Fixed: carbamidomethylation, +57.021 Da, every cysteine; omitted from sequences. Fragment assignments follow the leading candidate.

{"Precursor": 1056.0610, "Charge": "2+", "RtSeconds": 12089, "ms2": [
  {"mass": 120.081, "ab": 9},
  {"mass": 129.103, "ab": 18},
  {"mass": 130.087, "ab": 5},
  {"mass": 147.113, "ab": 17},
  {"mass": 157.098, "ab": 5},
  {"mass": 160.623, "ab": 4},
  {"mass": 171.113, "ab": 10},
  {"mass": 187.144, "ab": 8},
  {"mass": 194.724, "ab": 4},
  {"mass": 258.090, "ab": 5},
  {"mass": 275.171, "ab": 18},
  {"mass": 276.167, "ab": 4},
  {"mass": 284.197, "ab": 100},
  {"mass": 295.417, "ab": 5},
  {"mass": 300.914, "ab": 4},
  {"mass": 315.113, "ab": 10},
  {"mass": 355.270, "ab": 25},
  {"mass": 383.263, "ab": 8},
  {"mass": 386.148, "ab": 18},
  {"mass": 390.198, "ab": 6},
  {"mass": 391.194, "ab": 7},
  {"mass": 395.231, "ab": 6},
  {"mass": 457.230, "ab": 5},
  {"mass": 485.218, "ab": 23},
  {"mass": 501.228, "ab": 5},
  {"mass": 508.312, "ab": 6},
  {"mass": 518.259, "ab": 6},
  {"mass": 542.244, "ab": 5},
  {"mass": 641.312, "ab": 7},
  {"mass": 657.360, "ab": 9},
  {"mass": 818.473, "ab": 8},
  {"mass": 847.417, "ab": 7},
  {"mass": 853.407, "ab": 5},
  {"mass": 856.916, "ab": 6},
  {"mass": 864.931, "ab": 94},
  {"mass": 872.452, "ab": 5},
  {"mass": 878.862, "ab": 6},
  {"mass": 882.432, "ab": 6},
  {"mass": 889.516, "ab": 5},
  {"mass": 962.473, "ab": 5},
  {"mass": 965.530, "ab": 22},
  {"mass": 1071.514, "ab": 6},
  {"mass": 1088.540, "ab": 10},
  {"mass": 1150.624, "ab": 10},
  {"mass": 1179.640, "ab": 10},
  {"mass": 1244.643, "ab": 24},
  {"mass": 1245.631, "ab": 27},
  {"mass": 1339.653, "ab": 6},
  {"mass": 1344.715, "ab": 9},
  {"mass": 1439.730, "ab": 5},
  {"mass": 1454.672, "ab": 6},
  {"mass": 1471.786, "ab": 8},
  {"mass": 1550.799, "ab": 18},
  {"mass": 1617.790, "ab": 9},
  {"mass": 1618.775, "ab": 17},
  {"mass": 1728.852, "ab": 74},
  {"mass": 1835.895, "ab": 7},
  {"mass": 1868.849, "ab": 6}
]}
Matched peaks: 284.197 (b3+) | 864.931 (y16++) | 1728.852 (y16+) | 355.270 (a4+) | 1244.643 (y11+) | 485.218 (int(PCGAV)) | 386.148 (int(PCGA)) | 129.103 (y1-H2O+) | 275.171 (y2+) | 147.113 (y1+) | 315.113 (int(PCG)) | 171.113 (b2+) | 383.263 (b4+) | 1471.786 (y14+) | 847.417 (y7+) | 518.259 (y4+) | 390.198 (y3+) | 258.090 (int(PC)) | 157.098 (int(VG)) | 501.228 (y4-NH3+) | 130.087 (y1-NH3+)
Candidates:
- LGLVPCGAVGVQLSEIQDQK - 99%
Molecular formula: C91H155N25O30S; Theoretical neutral mass: 2110.1092 Da; Mass error: -0.8 ppm; Share of listed intensity explained: 62%; Protein's organism: Homo sapiens; Neutral mass: 2110.107 Da; Order not fixed by the main ion series: L1-G2, P5-C6, G7-V9, G10-L13, S14-I16

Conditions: Origin (species): Homo sapiens. Conditions of this sample: material: cell line; strain: TOV112DR. Protein digestion was performed with trypsin. Fragmentation technique: HCD.